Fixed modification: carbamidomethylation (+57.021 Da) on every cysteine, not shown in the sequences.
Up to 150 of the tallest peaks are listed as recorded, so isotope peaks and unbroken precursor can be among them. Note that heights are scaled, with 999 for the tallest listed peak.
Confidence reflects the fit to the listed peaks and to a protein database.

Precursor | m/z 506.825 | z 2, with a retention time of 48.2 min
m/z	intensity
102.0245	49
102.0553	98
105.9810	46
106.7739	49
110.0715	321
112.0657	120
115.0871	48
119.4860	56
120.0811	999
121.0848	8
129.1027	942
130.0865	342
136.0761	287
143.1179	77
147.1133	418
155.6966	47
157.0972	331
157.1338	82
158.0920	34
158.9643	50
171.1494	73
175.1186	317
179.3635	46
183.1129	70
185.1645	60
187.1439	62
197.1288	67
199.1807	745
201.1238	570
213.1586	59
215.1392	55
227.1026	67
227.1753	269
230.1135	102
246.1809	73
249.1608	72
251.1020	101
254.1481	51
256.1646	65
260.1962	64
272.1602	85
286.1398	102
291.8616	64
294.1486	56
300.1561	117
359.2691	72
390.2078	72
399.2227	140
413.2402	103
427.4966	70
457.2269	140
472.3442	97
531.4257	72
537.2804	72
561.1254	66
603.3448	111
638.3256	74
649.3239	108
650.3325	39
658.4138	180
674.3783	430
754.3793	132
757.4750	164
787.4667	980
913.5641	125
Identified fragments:
147.1133: y1
246.1809: y2
359.2691: y3
472.3442: y4
658.4138: y6
757.4750: y7
913.5641: y9
157.0972: b2
256.1646: b3
130.0865: y1-NH3
129.1027: a2
286.1398: internal VGE
300.1561: internal GEI
399.2227: internal VGEI
413.2402: internal GEIL
102.0553: immonium E
Candidate: VGVVGEILVK
Certainty: 0.99
Competing matches: none in contention
Modified residues: none; Elemental formula: C47H85N11O13; Monoisotopic mass: 1011.6328 Da; Explained intensity: 30%; Neutral mass: 1011.635 Da

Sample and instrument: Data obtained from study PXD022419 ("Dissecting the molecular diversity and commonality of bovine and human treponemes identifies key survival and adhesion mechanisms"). Conditions of this sample: organism: Treponema pedis; material: cell pellet. The proteins underwent trypsin digestion. What were the spectra measured on? Q Exactive.